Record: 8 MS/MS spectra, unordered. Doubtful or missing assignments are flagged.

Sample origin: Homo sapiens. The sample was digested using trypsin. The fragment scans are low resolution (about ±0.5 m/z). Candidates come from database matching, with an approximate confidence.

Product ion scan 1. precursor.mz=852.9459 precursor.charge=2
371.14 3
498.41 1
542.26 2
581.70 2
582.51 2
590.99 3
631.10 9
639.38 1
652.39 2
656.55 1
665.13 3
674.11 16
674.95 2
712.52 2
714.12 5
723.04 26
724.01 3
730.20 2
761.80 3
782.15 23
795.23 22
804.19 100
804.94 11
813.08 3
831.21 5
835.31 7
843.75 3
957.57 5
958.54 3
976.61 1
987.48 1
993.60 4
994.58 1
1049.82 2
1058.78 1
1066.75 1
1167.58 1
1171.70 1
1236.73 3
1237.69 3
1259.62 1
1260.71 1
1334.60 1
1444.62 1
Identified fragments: 371.14 is y3; 631.10 is y11^2; 674.11 is y13-H3PO4^2 or y12^2; 712.52 is b7; 723.04 is y13^2; 795.23 is y6; 804.19 is p-H3PO4^2; 993.60 is y8; 994.58 is y8 isotope; 1236.73 is b12-H3PO4; 1237.69 is b12-H3PO4 isotope; 1334.60 is b12
Top hit: LFPSPGLPTRTS[+79.9663]PVR 0.95

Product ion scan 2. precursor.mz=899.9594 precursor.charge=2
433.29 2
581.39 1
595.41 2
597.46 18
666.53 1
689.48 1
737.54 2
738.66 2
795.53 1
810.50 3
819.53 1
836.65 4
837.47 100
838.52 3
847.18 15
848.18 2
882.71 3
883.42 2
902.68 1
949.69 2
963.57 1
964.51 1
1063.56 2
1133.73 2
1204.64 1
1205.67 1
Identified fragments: 689.48 is y5; 836.65 is y6; 949.69 is y7
Top hit: [+26.0157]-LAQQQAALLM[+15.9949]QQEER 0.40

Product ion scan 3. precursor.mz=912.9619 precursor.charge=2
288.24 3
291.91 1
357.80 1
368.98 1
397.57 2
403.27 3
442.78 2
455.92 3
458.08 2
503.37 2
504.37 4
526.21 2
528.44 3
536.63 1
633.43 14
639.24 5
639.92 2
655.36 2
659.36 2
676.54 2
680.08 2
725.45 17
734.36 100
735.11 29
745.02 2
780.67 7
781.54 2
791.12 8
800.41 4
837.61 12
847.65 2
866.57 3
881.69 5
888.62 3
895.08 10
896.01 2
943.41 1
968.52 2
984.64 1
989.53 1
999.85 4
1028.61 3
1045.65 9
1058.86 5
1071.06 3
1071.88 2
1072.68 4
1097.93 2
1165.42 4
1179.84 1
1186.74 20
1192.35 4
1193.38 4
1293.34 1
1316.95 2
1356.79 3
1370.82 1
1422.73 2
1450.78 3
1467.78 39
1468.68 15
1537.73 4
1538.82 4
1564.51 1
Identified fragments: 288.24 is y2; 403.27 is y3; 504.37 is y4; 633.43 is y5; 725.45 is y13-H2O^2; 734.36 is y13^2; 780.67 is y6; 781.54 is y6 isotope; 791.12 is y14^2; 837.61 is y7; 1045.65 is b10; 1186.74 is y10; 1422.73 is b13; 1450.78 is y13-NH3; 1467.78 is y13; 1468.68 is y13 isotope; 1537.73 is b14; 1538.82 is b14 isotope
Top hit: [+26.0157]-AFIPAIDSFGFETDLR 0.90

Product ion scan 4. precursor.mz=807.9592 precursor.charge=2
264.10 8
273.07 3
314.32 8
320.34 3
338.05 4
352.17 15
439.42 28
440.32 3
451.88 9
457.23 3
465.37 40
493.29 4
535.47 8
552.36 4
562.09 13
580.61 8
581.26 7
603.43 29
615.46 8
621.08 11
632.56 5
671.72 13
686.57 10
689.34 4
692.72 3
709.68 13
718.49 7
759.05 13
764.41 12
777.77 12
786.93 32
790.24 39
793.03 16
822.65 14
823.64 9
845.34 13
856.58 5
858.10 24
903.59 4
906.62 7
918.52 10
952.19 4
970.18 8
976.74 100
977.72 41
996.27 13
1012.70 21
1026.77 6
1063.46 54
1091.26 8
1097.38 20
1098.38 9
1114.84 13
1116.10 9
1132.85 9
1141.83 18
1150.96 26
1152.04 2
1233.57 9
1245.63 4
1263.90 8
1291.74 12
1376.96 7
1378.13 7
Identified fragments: 320.34 is y2-H2O; 338.05 is y2; 352.17 is b3; 465.37 is b4; 535.47 is b5-NH3; 552.36 is b5; 580.61 is y4; 632.56 is y11^2; 709.68 is y5; 718.49 is b7-H2O; 822.65 is y6; 823.64 is y6 isotope; 906.62 is b9; 976.74 is y8; 977.72 is y8 isotope; 1063.46 is y9; 1245.63 is y11-H2O; 1263.90 is y11; 1376.96 is y12; 1378.13 is y12 isotope
Top hit: [+26.0157]-VLLLSSPGLEELYR 0.90

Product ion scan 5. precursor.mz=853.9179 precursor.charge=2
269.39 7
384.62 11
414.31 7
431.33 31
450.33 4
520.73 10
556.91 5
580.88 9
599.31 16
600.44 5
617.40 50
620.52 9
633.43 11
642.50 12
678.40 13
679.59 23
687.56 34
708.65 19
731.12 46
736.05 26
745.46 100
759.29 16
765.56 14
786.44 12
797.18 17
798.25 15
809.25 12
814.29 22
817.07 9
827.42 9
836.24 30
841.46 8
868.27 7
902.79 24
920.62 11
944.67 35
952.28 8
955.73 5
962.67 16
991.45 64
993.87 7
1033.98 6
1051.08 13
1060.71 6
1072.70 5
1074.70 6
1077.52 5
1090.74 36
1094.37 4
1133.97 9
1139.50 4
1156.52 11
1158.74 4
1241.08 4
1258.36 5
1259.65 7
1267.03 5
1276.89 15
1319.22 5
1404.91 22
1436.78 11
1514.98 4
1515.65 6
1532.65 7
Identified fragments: 431.33 is y3 or b4; 599.31 is b6-H2O or y4-H2O; 617.40 is b6 or y4; 687.56 is y11^2; 731.12 is y12^2; 745.46 is y5; 827.42 is y6-NH3; 944.67 is b9-H2O; 962.67 is b9; 991.45 is y7; 1090.74 is y8; 1276.89 is y10 or b11; 1404.91 is b12; 1514.98 is b13-H2O; 1515.65 is b13-NH3; 1532.65 is b13
Top hit: [+42.0106]-GFSPADVFVQWQQR 0.85

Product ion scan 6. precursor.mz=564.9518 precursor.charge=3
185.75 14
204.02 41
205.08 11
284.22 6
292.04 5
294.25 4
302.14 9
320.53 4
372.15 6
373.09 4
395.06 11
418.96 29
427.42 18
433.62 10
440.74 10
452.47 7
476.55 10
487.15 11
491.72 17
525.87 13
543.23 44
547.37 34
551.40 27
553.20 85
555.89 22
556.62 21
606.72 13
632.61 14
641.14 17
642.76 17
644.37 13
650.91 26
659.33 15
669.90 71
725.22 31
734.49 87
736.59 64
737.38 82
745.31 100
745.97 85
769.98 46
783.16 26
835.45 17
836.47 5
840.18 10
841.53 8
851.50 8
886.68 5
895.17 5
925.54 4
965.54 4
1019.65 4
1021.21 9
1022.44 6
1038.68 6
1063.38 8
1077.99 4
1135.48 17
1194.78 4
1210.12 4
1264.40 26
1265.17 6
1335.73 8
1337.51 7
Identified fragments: 204.02 is y2; 292.04 is b7^2; 302.14 is y3-NH3; 320.53 is b8^2; 372.15 is y9^2; 395.06 is b4-NH3; 427.42 is b10^2; 555.89 is y13^2; 641.14 is y16^2; 659.33 is b16^2; 669.90 is y17^2; 734.49 is y18^2; 736.59 is b18-H2O^2; 745.31 is b18^2; 769.98 is y19^2; 835.45 is b10-H2O; 836.47 is b10-H2O isotope; 840.18 is y10
Top hit: [+26.0157]-KAEGGGGGGRPGAPAAGDGK 0.75

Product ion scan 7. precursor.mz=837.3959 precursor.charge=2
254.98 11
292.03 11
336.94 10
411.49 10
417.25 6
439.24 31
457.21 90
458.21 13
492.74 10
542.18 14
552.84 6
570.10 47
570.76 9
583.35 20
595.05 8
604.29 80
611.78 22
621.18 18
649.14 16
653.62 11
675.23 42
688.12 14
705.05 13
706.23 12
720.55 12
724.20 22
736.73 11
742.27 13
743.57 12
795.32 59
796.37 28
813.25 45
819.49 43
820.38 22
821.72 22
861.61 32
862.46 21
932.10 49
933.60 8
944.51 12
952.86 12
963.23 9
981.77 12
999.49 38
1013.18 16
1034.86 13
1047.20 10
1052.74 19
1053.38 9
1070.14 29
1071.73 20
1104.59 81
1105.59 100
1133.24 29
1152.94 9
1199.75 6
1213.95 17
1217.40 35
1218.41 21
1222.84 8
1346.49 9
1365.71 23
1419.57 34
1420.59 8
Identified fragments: 254.98 is b2; 292.03 is y2-H2O; 439.24 is y3-H2O or b4-H2O; 457.21 is y3 or b4; 542.18 is a5; 552.84 is y9^2; 570.10 is b5; 604.29 is y4; 675.23 is y5; 724.20 is b7-H2O; 742.27 is b7; 795.32 is b8-H2O; 796.37 is b8-H2O isotope; 813.25 is b8; 861.61 is y6; 862.46 is y6 isotope; 932.10 is y7; 999.49 is b9; 1047.20 is y8; 1104.59 is y9; 1217.40 is y10 or b11; 1346.49 is b12-H2O; 1419.57 is y12; 1420.59 is y12 isotope
Top hit: [+26.0157]-IDSDLGDAWAFFYK 0.85

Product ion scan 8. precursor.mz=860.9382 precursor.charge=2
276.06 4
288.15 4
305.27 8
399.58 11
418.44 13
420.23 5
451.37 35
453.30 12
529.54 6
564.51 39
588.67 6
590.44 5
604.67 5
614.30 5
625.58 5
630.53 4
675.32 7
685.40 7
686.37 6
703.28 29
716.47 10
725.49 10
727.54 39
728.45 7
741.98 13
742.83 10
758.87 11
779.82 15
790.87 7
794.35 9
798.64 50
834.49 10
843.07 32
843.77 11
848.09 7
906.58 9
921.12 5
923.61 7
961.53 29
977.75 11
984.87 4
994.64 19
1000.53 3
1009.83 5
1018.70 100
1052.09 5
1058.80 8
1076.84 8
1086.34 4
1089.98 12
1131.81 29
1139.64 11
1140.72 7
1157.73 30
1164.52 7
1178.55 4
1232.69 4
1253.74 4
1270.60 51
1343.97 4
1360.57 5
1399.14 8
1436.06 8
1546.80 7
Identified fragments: 451.37 is y3; 564.51 is y4; 590.44 is b5; 685.40 is b6-H2O; 727.54 is y5; 728.45 is y5 isotope; 798.64 is y6; 906.58 is b8-NH3; 923.61 is b8; 961.53 is y7; 994.64 is b9; 1018.70 is y8; 1131.81 is y9; 1139.64 is b10-H2O; 1157.73 is b10; 1253.74 is b11-NH3; 1270.60 is b11; 1436.06 is y11; 1546.80 is b13
Top hit: DAVNW[+3.9949]LGYAYLYIR 0.80